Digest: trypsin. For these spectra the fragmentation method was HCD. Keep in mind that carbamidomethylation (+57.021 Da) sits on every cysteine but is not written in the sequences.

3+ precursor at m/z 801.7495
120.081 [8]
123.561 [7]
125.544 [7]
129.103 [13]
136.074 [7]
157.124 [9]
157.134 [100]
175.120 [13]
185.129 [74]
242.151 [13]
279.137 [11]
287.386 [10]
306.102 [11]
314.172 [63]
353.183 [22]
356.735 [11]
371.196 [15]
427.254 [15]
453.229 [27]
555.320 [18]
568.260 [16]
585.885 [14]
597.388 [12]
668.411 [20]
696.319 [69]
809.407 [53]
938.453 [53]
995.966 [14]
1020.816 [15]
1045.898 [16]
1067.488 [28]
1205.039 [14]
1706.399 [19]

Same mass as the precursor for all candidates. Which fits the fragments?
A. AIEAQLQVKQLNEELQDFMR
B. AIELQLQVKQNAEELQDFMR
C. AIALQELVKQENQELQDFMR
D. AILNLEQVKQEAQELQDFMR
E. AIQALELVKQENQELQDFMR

B
Matched b and y ions by option: 10 for A, 12 for B, 7 for C, 7 for D and 7 for E.

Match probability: 99%
What each peak is: imm(F) = 120.081, a2 = 157.134, y1 = 175.120, b2 = 185.129, internal-LQ = 242.151, b3 = 314.172, internal-ELQ-H2O = 353.183, internal-ELQ = 371.196, b4 = 427.254, y3 = 453.229, b5 = 555.320, y4 = 568.260, b6 = 668.411, y5 = 696.319, y6 = 809.407, y7 = 938.453, y8 = 1067.488